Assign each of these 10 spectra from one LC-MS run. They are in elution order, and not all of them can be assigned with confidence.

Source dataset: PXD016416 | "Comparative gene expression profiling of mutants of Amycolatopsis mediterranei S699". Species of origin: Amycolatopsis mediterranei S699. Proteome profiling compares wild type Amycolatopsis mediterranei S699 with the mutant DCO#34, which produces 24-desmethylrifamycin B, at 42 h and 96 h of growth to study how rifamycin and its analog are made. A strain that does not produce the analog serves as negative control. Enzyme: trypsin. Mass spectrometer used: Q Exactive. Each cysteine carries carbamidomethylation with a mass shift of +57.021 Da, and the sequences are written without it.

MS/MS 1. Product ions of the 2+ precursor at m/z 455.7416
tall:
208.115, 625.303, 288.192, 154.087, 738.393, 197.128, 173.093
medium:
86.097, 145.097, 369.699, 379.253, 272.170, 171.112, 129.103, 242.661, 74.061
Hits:
1. TALSEHPR 0.90
Precursor mass error: +2.0 ppm
Bond coverage: 3 of 7
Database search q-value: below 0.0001
Ions assigned: 272.170 = y2, 625.303 = y5, 738.393 = y6, 369.699 = y6^2, 173.093 = b2, 74.061 = a1, 145.097 = a2, 86.097 = imm. L/I

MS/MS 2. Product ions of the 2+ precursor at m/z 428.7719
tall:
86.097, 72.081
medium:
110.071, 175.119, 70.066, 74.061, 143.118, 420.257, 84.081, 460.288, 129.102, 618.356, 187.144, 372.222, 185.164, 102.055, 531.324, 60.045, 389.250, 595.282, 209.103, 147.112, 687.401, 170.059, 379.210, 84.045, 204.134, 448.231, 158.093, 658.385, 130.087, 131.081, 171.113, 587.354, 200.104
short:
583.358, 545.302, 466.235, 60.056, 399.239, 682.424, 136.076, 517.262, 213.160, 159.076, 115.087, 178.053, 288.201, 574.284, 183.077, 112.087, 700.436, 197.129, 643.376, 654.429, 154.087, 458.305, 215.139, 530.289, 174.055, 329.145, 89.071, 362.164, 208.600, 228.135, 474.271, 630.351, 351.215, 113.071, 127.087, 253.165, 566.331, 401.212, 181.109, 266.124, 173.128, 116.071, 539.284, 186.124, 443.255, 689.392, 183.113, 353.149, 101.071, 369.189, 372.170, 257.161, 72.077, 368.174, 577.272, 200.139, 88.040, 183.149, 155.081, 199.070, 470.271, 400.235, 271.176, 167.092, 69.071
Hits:
1. RIEALVR 0.95
Precursor mass error: +0.2 ppm
Bond coverage: 6 of 6
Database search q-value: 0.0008
Ions assigned: 175.119 = y1, 458.305 = y4, 587.354 = y5, 700.436 = y6, 399.239 = b3, 470.271 = b4, 583.358 = b5, 682.424 = b6, 158.093 = y1-NH3, 257.161 = y2-NH3, 253.165 = b2-NH3, 566.331 = b5-NH3, 654.429 = a6, 420.257 = precursor-NH3^2, 72.081 = imm. V, 84.045 = imm. E-H2O, 86.097 = imm. L/I, 102.055 = imm. E, 112.087 = imm. R-NH3
Likely co-fragmented peptide: HAGISEASAATIR, 3+, precursor 428.56. Ions: 209.103 = b2, 266.124 = b3, 288.201 = y2, 379.210 = b4, 389.250 = y3, 460.288 = y4, 531.324 = y5, 595.282 = b6, 618.356 = y6, 689.392 = y7

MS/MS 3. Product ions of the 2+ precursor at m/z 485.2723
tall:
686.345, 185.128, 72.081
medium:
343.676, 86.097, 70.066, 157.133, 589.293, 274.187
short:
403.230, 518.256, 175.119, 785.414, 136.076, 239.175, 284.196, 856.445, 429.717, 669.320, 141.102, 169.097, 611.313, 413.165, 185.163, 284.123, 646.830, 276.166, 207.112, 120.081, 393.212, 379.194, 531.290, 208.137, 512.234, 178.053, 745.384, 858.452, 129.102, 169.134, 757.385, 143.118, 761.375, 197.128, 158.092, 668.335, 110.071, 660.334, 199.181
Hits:
1. LAVPADEVR 0.99
Precursor mass error: +1.0 ppm
Bond coverage: 8 of 8
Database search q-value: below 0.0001
Ions assigned: 175.119 = y1, 274.187 = y2, 403.230 = y3, 518.256 = y4, 589.293 = y5, 686.345 = y6, 343.676 = y6^2, 785.414 = y7, 393.212 = y7^2, 856.445 = y8, 185.128 = b2, 284.196 = b3, 158.092 = y1-NH3, 668.335 = y6-H2O, 669.320 = y6-NH3, 157.133 = a2, 141.102 = PA-CO internal, 169.097 = PA internal, 169.134 = VP-CO internal, 197.128 = VP internal, 284.123 = PAD internal, 413.165 = PADE internal, 512.234 = PADEV internal, 70.066 = imm. P, 72.081 = imm. V, 86.097 = imm. L/I

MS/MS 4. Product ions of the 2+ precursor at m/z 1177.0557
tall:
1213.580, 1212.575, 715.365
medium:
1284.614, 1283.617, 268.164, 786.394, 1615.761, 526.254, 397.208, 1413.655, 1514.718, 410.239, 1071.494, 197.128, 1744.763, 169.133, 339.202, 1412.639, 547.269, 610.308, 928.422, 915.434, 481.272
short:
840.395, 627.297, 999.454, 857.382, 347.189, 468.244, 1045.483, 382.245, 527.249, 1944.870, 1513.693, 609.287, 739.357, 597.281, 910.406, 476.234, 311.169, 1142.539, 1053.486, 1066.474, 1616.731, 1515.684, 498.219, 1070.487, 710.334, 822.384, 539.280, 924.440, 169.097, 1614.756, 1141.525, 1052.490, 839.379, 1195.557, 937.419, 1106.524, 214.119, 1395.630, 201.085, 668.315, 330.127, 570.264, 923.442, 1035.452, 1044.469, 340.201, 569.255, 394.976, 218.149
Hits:
1. AAAPVAEETTEAPAEEAPAAEEAK 0.99
Precursor mass error: -0.0 ppm
Bond coverage: 18 of 23
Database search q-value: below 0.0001
Ions assigned: 218.149 = y2, 347.189 = y3, 476.234 = y4, 547.269 = y5, 715.365 = y7, 786.394 = y8, 915.434 = y9, 1044.469 = y10, 1212.575 = y12, 1283.617 = y13, 1412.639 = y14, 1513.693 = y15, 1614.756 = y16, 214.119 = b3, 311.169 = b4, 410.239 = b5, 481.272 = b6, 610.308 = b7, 739.357 = b8, 840.395 = b9, 1070.487 = b11, 1141.525 = b12, 1195.557 = y12-NH3, 1395.630 = y14-NH3, 928.422 = y18-NH3^2, 822.384 = b9-H2O, 923.442 = b10-H2O, 1052.490 = b11-H2O, 382.245 = a5, 169.097 = AP internal, 169.133 = PV-CO internal, 197.128 = PV internal, 201.085 = AE internal, 268.164 = APV internal, 330.127 = AEE internal, 339.202 = AAPV internal, 397.208 = PVAE internal, 498.219 = PAEEA internal, 569.255 = PAAEEA internal, 627.297 = PVAEET internal, 1053.486 = b11-H2O+i, 1213.580 = y12+i

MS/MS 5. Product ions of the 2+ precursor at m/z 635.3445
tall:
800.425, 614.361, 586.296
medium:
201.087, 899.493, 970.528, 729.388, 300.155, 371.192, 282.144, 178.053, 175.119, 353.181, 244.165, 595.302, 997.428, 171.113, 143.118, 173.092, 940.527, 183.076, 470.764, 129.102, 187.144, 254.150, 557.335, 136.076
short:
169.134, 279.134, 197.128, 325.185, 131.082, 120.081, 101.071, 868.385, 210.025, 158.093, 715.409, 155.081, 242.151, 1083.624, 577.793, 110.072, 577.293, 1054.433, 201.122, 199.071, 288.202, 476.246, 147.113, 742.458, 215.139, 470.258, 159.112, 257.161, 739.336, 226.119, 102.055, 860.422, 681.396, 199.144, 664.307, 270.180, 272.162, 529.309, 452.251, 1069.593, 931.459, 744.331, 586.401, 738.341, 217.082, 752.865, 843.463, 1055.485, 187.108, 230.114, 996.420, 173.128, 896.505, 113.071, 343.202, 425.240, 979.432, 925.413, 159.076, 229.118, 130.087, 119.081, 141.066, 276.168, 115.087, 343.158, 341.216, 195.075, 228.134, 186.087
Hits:
1. EAVAVADGPTALR 0.99
Precursor mass error: +1.6 ppm
Bond coverage: 9 of 12
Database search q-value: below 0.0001
Ions assigned: 175.119 = y1, 288.202 = y2, 557.335 = y5, 614.361 = y6, 729.388 = y7, 800.425 = y8, 899.493 = y9, 970.528 = y10, 1069.593 = y11, 201.087 = b2, 300.155 = b3, 371.192 = b4, 470.258 = b5, 158.093 = y1-NH3, 183.076 = b2-H2O, 282.144 = b3-H2O, 353.181 = b4-H2O, 452.251 = b5-H2O, 102.055 = a1, 173.092 = a2, 272.162 = a3, 143.118 = AV-CO internal, 155.081 = GP internal, 171.113 = AV internal, 242.151 = AVA internal, 270.180 = VAV internal, 341.216 = AVAV internal, 343.158 = VADG internal

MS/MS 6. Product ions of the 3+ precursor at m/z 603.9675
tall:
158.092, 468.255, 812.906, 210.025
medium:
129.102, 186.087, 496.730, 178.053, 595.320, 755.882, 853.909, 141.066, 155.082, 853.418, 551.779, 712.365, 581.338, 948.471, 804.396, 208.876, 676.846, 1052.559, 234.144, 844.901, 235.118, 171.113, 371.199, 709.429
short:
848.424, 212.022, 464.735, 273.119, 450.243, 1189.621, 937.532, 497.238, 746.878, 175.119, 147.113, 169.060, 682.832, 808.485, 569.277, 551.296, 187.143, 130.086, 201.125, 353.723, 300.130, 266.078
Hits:
1. NANSAYHDEVKLPHSK 0.99
Precursor mass error: +0.1 ppm
Bond coverage: 14 of 15
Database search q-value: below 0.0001
Ions assigned: 147.113 = y1, 234.144 = y2, 371.199 = y3, 468.255 = y4, 581.338 = y5, 709.429 = y6, 937.532 = y8, 1052.559 = y9, 1189.621 = y10, 595.320 = y10^2, 676.846 = y11^2, 712.365 = y12^2, 755.882 = y13^2, 812.906 = y14^2, 848.424 = y15^2, 186.087 = b2, 300.130 = b3, 129.102 = y1-H2O, 130.086 = y1-NH3, 450.243 = y4-H2O, 746.878 = y13-H2O^2, 804.396 = y14-NH3^2, 169.060 = b2-NH3, 158.092 = a2, 235.118 = PH internal, 273.119 = ANS internal

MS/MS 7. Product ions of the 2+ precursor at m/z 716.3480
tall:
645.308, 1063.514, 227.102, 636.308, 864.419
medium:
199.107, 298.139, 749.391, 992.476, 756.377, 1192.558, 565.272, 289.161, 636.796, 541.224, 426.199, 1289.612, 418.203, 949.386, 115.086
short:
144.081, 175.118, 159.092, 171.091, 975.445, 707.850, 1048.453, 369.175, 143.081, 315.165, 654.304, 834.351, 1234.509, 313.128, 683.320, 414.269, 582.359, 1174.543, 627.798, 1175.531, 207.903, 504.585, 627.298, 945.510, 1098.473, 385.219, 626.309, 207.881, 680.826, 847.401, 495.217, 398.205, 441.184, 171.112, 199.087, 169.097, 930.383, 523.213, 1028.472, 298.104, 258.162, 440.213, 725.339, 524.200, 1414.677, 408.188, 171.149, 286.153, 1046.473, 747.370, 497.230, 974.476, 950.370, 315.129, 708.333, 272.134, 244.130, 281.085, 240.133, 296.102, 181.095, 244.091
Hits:
1. AAPEAQDLAFENR 0.99
Precursor mass error: +1.7 ppm
Bond coverage: 12 of 12
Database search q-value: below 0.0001
Ions assigned: 175.118 = y1, 289.161 = y2, 418.203 = y3, 565.272 = y4, 636.308 = y5, 749.391 = y6, 864.419 = y7, 992.476 = y8, 1063.514 = y9, 1192.558 = y10, 1289.612 = y11, 645.308 = y11^2, 680.826 = y12^2, 143.081 = b2, 240.133 = b3, 369.175 = b4, 440.213 = b5, 272.134 = y2-NH3, 975.445 = y8-NH3, 1174.543 = y10-H2O, 1175.531 = y10-NH3, 636.796 = y11-NH3^2, 115.086 = a2, 169.097 = AP internal, 199.107 = PE-CO internal, 227.102 = PE internal, 244.091 = QD internal, 298.139 = APE internal, 315.129 = AQD internal, 426.199 = PEAQ internal, 541.224 = PEAQD internal, 654.304 = PEAQDL internal

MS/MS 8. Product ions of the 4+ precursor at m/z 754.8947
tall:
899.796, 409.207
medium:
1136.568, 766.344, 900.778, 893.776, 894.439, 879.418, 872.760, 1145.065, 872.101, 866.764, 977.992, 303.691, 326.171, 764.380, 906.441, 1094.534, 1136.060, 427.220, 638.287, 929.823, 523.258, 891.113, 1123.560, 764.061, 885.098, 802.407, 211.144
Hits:
1. GLNTHDGALTNGPVAVAHDLPHTPLDTVLA 0.60
Ions assigned: 523.258 = b5, 638.287 = b6, 766.344 = b8, 879.418 = b9, 1094.534 = b11, 1145.065 = b23^2, 872.101 = b26^3, 1136.060 = b23-H2O^2, 1136.568 = b23-NH3^2, 326.171 = DLP internal

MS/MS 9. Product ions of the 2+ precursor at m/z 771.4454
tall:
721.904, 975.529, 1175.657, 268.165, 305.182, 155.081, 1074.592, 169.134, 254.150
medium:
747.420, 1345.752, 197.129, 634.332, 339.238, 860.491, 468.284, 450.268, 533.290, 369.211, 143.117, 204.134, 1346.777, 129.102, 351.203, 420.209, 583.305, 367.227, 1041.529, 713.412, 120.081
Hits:
1. VPGLTVDILTLDTGK 0.99
Precursor mass error: +3.3 ppm
Bond coverage: 12 of 14
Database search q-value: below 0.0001
Ions assigned: 204.134 = y2, 305.182 = y3, 420.209 = y4, 533.290 = y5, 634.332 = y6, 747.420 = y7, 975.529 = y9, 1074.592 = y10, 1175.657 = y11, 1345.752 = y13, 721.904 = y14^2, 197.129 = b2, 254.150 = b3, 367.227 = b4, 468.284 = b5, 129.102 = y1-H2O, 450.268 = b5-H2O, 169.134 = a2, 339.238 = a4, 155.081 = PG internal, 268.165 = PGL internal, 369.211 = PGLT internal, 583.305 = PGLTVD internal

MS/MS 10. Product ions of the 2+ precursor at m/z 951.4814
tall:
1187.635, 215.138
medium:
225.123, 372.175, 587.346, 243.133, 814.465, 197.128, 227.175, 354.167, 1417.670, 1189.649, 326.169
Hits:
1. EIELDDPFENLGAQLAK 0.90
Precursor mass error: +3.4 ppm
Bond coverage: 6 of 16
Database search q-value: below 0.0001
Ions assigned: 587.346 = y6, 814.465 = y8, 1187.635 = y11, 1417.670 = y13, 243.133 = b2, 372.175 = b3, 225.123 = b2-H2O, 354.167 = b3-H2O, 215.138 = a2